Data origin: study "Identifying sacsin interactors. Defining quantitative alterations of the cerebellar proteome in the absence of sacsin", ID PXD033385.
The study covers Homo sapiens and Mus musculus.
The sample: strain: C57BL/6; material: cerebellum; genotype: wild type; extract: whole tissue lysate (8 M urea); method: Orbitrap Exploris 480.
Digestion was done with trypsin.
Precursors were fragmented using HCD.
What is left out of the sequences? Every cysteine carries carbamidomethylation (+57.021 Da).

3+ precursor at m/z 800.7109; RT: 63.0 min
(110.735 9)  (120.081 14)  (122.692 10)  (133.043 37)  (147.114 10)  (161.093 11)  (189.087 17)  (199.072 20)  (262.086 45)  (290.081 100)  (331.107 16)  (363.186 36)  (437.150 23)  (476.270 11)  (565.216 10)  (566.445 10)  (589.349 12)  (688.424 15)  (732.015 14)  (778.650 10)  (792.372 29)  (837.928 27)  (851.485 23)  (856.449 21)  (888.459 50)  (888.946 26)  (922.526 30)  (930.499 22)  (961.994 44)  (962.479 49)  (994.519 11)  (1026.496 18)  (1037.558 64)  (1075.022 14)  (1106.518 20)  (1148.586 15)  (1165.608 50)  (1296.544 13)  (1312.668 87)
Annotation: y15^2+ at 837.93 | y16^2+ +T at 888.46 | y17^2+ +F at 961.99 | y18^2+ +E at 1026.50 | y19^2+ +C at 1106.52 | b2 +TS at 189.09 | y16-CH4SO^2+ at 856.45 | b3-H2O at 331.11 | a2 at 161.09 | internal-CEF at 437.15 | Imm-F at 120.08 | Imm-C(cam) at 133.04
Match: TSCEFTGDILRTPVSEDM[Oxidation]LGR (25%); alternatively TSCEFTGDILRTP[Oxidation]VSEDMLGR (10%)
The site of the modification is ambiguous.